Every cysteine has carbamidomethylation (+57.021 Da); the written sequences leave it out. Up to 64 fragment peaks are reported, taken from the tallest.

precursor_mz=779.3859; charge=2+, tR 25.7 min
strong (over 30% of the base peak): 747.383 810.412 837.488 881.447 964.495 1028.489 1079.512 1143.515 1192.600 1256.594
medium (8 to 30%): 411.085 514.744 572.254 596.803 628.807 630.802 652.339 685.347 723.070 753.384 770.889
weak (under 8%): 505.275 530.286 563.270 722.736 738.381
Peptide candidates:
  STILDM(+15.99)AGTFSDKR	99%
Share of listed intensity explained: 81% | Backbone bonds with an ion: 9 of 13 | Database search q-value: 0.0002 | Protein match: (thale cress) hypothetical protein (At3g29240, A0A384KBC8) | Location: 182-195 | Stretches of unproven order: S1-T2, S11-R14
Peaks accounted for: y(4) at 505.275 | y(5) +F at 652.339 | y(6) +T at 753.384 | y(7) +G at 810.412 | y(8) +A at 881.447 | y(9) +M(+15.99) at 1028.489 | y(9)²⁺ at 514.744 | y(10) +D at 1143.515 | y(10)²⁺ at 572.254 | y(11) +L at 1256.594 | y(11)²⁺ at 628.807 | y(12)²⁺ +I at 685.347 | b(5) at 530.286 | y(10)-CH4SO at 1079.512 | y(11)-CH4SO at 1192.600 | y(11)-CH4SO²⁺ at 596.803 | prec-CH4SO²⁺ at 747.383

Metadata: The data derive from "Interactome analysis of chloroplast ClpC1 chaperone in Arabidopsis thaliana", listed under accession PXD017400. Sample: Arabidopsis thaliana. In vivo substrate trapping of the chloroplast chaperone CLPC1 in Arabidopsis thaliana. Rosette leaf extracts from plants expressing STREPII-tagged CLPC1 wild type or a Walker B trap mutant were affinity purified and analysed by gel-slice LC-MS/MS to find enriched interactors. Strep-Tactin XT affinity purification, SDS-PAGE, 6 gel slices per lane, in-gel trypsin digestion, nanoLC C18 100 min gradient, Q Exactive data-dependent MS/MS. Sample conditions: material: rosette leaf, StrepTactin affinity eluate. Digestion protease: trypsin. Acquisition was done on Q Exactive.